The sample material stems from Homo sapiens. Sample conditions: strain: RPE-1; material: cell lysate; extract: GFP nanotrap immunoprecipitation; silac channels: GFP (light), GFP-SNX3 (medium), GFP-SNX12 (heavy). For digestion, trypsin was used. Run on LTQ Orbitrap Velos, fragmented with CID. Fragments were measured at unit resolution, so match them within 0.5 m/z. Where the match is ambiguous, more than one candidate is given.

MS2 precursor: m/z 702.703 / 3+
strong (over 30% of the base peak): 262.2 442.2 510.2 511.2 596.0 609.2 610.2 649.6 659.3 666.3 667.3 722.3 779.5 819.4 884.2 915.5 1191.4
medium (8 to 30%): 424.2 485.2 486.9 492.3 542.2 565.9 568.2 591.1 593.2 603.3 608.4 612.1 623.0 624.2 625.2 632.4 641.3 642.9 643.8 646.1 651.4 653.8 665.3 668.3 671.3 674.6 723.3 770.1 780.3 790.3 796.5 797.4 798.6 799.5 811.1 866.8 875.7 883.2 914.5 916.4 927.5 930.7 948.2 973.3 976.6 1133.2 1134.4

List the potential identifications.
R(+10)VEDVLGK(+8)GWENHVEGQK(+8)
Match confidence: 99%
Next best: none in contention

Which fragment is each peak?
486.9 → b9++
492.3 → b4-H2O
510.2 → b4
568.2 → y5
596.0 → y10++
609.2 → b5
722.3 → b6
723.3 → b6 isotope
770.1 → b13++
779.5 → b7
819.4 → y7
884.2 → b15++
915.5 → b8
916.4 → b8 isotope
976.6 → b17++
1191.4 → y10